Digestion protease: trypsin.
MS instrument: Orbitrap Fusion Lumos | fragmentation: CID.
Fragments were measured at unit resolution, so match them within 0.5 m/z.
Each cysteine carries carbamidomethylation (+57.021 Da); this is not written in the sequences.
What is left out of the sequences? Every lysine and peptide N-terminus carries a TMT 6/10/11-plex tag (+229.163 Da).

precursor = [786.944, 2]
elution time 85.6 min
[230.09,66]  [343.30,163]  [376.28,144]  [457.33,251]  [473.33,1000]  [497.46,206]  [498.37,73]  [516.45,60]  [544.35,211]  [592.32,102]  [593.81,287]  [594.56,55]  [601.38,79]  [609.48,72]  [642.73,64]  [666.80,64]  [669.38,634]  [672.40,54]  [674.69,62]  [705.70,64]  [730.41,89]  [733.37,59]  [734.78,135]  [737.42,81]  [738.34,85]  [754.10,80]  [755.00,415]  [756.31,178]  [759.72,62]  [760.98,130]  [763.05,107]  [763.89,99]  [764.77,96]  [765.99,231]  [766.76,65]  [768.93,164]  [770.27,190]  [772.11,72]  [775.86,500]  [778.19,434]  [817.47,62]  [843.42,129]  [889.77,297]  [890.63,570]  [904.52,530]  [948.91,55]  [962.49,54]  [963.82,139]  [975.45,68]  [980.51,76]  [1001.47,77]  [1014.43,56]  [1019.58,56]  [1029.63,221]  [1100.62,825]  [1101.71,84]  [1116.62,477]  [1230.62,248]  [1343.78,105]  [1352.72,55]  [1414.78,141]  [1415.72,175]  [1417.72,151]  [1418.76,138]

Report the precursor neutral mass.
1571.873 Da, the result of (m/z minus 1.00728) times 2.

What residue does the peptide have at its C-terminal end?
Lysine [K].

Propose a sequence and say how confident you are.
LNPDSSWAPK (prob. 99%)

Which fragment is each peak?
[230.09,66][?]  [343.30,163][b1]  [376.28,144][y1]  [457.33,251][b2]  [473.33,1000][y2]  [497.46,206][?]  [498.37,73][?]  [516.45,60][?]  [544.35,211][y3]  [592.32,102][?]  [593.81,287][?]  [594.56,55][?]  [601.38,79][?]  [609.48,72][?]  [642.73,64][?]  [666.80,64][?]  [669.38,634][b4]  [672.40,54][?]  [674.69,62][?]  [705.70,64][?]  [730.41,89][y4]  [733.37,59][?]  [734.78,135][?]  [737.42,81][?]  [738.34,85][b5-H2O]  [754.10,80][?]  [755.00,415][?]  [756.31,178][b5]  [759.72,62][?]  [760.98,130][?]  [763.05,107][?]  [763.89,99][?]  [764.77,96][?]  [765.99,231][?]  [766.76,65][?]  [768.93,164][?]  [770.27,190][?]  [772.11,72][?]  [775.86,500][?]  [778.19,434][p-H2O++]  [817.47,62][y5]  [843.42,129][b6]  [889.77,297][?]  [890.63,570][?]  [904.52,530][y6]  [948.91,55][?]  [962.49,54][?]  [963.82,139][?]  [975.45,68][?]  [980.51,76][?]  [1001.47,77][?]  [1014.43,56][?]  [1019.58,56][y7]  [1029.63,221][b7]  [1100.62,825][b8]  [1101.71,84][b8 isotope]  [1116.62,477][y8]  [1230.62,248][y9]  [1343.78,105][?]  [1352.72,55][?]  [1414.78,141][?]  [1415.72,175][?]  [1417.72,151][?]  [1418.76,138][?]

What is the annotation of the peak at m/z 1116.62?
Assignment for m/z 1116.62: y8, i.e. the last 8 residues (PDSSWAPK), charge 1+.

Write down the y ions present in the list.
y1, y2, y3, y4, y5, y6, y7, y8 and y9.

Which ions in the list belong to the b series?
b1, b2, b4, b5, b6, b7 and b8.

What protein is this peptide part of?
Mitogen-activated protein kinase-binding protein 1 (MAPKBP1, O60336), residues 1173 to 1182.